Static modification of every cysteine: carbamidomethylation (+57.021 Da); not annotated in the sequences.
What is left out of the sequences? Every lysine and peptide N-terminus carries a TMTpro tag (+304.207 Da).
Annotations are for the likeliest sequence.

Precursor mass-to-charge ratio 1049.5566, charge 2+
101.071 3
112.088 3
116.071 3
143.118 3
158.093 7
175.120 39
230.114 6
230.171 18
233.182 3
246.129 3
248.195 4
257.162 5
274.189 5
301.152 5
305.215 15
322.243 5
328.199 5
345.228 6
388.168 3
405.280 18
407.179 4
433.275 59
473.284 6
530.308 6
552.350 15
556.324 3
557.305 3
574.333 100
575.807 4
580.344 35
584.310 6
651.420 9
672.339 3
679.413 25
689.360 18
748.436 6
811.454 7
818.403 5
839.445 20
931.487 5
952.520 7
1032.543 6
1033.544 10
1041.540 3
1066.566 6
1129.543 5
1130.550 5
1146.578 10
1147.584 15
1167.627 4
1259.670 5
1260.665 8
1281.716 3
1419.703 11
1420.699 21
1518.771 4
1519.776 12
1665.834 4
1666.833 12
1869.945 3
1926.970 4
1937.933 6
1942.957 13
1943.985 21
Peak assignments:
- y1, 175.12
- y2, 274.19
- y3, 345.23
- y4, 473.28
- y5, 574.33
- y6, 689.36
- y7, 818.40
- y8, 931.49
- y9, 1032.54
- y10, 1146.58
- y11, 1259.67
- y12, 1419.70
- y13, 1518.77
- y14, 1665.83
- b1, 433.28
- b2, 580.34
- b3, 679.41
- b4, 839.45
- b5, 952.52
- b6, 1066.57
- b7, 1167.63
- y1-NH3, 158.09
- y2-NH3, 257.16
- y3-NH3, 328.20
- y5-H2O, 556.32
- y5-NH3, 557.31
- y6-NH3, 672.34
- y10-NH3, 1129.54
- a1, 405.28
- a2, 552.35
- a3, 651.42
- a4, 811.45
- int TQ, 230.11
- int TQA, 301.15
- int CIN, 388.17
- int FVC, 407.18
- Q immonium, 101.07
- R-NH3 immonium, 112.09
- tag ion, 305.22
- y10-NH3 isotope, 1130.55
Possible sequences:
  QFVCINTLEDTQAVR (confidence 0.99)
Modifications: only the fixed ones
Elemental formula: C84[13C]7H149N23[15N]2O29S
Calculated mass: 2097.0849 Da
Share of listed intensity explained: 73%
Precursor neutral mass: 2097.099 Da
Order taken from the database: none

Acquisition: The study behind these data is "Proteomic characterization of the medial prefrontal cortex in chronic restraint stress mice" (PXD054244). The sample material stems from Mus musculus. Experimental condition: material: medial prefrontal cortex. Proteins were proteolysed with trypsin. MS instrument: Orbitrap Fusion Lumos.